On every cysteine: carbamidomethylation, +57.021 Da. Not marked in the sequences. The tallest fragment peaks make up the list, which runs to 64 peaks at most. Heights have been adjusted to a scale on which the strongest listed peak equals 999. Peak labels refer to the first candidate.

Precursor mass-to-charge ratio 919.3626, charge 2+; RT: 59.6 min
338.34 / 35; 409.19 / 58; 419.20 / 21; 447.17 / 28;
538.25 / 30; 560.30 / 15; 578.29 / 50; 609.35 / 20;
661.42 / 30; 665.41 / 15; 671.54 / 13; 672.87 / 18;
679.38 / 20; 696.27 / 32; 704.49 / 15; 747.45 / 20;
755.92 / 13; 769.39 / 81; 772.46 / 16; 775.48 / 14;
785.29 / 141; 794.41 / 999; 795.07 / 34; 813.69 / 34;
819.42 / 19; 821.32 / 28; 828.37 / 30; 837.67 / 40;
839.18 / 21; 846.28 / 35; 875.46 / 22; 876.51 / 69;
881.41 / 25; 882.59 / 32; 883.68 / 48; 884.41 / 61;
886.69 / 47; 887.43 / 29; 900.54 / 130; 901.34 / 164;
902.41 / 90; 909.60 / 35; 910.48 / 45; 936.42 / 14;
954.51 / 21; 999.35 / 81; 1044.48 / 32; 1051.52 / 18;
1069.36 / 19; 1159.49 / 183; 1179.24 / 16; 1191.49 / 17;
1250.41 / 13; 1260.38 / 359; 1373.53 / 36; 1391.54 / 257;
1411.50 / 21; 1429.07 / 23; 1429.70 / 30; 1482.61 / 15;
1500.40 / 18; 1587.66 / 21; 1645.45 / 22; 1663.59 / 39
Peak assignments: y2 at 338.34, y3 at 409.19, a4 at 419.20, b4 at 447.17, y4 at 538.25, b5-H2O at 560.30, b5 at 578.29, y5 at 609.35, b6-H2O at 661.42, b6 at 679.38, y11++ at 696.27, y6 at 769.39, y13-H2O++ at 785.29, y13++ at 794.41, b7-H2O at 821.32, y7 at 884.41, precursor-H2O++ at 910.48, b8-H2O at 936.42, b8 at 954.51, y8 at 999.35, y9 at 1159.49, y10 at 1260.38, y11-H2O at 1373.53, y11 at 1391.54, b12-H2O at 1411.50, b12 at 1429.70, y13 at 1587.66, b14 at 1663.59
Possible peptides:
#1 YSPVMTCDDCAEAYR (very high, 99%)
Modifications: only the fixed ones; Molecular formula: C75H112N20O28S3; Theoretical neutral mass: 1836.7117 Da; Share of listed intensity explained: 69%; Protein: Stretch-activated cation channel MID1 (MID1, P41821); Species: Saccharomyces cerevisiae; Residues whose order the peaks leave open: Y1-S2, P3-V4

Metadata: The sample was prepared from Saccharomyces cerevisiae. Experimental condition: material: daughter cells; treatment: alpha-factor synchronization; time: one cell cycle after G1 release; fraction: fraction 2. Enzyme used for proteolysis: trypsin. The peptides were measured on LTQ Orbitrap. Fragment tolerance: 0.5 m/z.